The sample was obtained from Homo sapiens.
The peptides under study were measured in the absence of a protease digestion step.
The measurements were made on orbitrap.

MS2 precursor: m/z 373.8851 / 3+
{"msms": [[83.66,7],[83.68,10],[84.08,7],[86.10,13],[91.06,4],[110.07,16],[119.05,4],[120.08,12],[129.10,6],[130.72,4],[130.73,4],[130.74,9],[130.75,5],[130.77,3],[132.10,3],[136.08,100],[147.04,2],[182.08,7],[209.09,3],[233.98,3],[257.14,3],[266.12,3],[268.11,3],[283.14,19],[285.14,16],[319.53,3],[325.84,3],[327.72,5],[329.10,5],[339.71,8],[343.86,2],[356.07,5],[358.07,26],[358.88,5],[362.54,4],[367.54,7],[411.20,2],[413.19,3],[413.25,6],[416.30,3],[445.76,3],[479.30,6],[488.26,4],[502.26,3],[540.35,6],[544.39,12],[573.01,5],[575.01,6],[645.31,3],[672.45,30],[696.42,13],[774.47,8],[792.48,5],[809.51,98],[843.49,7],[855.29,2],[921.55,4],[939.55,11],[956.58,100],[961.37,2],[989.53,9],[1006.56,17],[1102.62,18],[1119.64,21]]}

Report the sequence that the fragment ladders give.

For precursor m/z 373.8851 and charge 3+: neutral mass 1118.633 Da.

Start at 19.018 (water plus a proton) and follow the y series from the C-terminus:
y1 132.10: +113.08 = L/I
y3 416.30: +284.20 = a gap that may be K + R (this step gives no order)
y4 544.39: +128.09 = K
y5 672.45: +128.06 = Q
y6 809.51: +137.06 = H
y7 956.58: +147.07 = F
Last y -> MH+ (whole peptide): 163.06 = Y

These singly charged ions give only part of the sequence: YFHQK[284.20 Da]L. L = Leu or Ile.

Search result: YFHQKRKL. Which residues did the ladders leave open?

284.20 Da is RK, whose residues add up to 284.196.
Its calculated mass is 1118.635 Da, and the precursor gives 1118.633.

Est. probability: 99%
Ion assignments: y(1) 132.10 | y(3) 416.30 | y(4) 544.39 | y(5) 672.45 | y(6) 809.51 | y(7) 956.58 | y(7)³⁺ 319.53 | y(6)-NH3 792.48 | y(7)-NH3 939.55 | a(2) 283.14 | parent 1119.64 | internal-FH-CO 257.14 | internal-HQ 266.12 | internal-FH 285.14 | internal-FHQ 413.19 | Imm-K-NH3 84.08 | Imm-L/I 86.10 | Imm-H 110.07 | Imm-F 120.08 | Imm-Y 136.08